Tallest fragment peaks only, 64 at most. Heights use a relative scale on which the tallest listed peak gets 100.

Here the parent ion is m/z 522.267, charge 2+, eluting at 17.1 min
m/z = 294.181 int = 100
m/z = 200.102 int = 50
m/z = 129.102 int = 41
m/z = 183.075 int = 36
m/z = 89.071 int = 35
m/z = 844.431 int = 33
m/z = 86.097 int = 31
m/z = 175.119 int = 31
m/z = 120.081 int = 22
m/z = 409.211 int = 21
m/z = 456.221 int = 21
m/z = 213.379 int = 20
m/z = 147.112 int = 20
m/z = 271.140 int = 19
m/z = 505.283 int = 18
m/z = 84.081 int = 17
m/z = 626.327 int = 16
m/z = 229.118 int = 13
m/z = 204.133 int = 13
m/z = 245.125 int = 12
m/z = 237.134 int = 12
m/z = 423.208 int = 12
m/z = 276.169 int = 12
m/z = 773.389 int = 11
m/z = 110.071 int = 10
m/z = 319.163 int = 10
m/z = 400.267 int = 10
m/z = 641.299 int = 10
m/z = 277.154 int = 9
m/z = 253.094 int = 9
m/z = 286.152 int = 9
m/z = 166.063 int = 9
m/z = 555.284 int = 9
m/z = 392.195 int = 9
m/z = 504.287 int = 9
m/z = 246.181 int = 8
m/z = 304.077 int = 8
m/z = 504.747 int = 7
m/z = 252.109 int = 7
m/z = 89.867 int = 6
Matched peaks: 200.102 is b2; 129.102 is y1-H2O; 183.075 is b2-NH3; 844.431 is y8; 120.081 is imm(F); 456.221 is y4; 147.112 is y1; 271.140 is b3; 84.081 is imm(K-NH3); 626.327 is y6; 204.133 is y2; 773.389 is y7; 110.071 is imm(H); 319.163 is y3; 555.284 is y5
Candidate: AQAFAVHDGK (99%)
Modified residues: none; Chemical formula: C46H70N14O14; Explained intensity: 43%; Backbone bonds with an ion: 8 of 9; Observed mass: 1042.519 Da

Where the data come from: Sampled organism(s): Maribacter sp. MAR_2009_72. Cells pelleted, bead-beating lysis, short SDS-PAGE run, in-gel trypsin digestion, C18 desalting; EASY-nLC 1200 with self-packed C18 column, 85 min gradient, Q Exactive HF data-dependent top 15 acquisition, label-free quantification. Experimental condition: strain: MAR_2009_72 (DSM 29384); material: cells; medium: HaHa_100V with 0.3 g/L casamino acids; treatment: galactose; dose: 2 g/L; time: harvest at OD600 0.25. Cleaved with trypsin. Instrument: Q Exactive HF; fragmentation: HCD.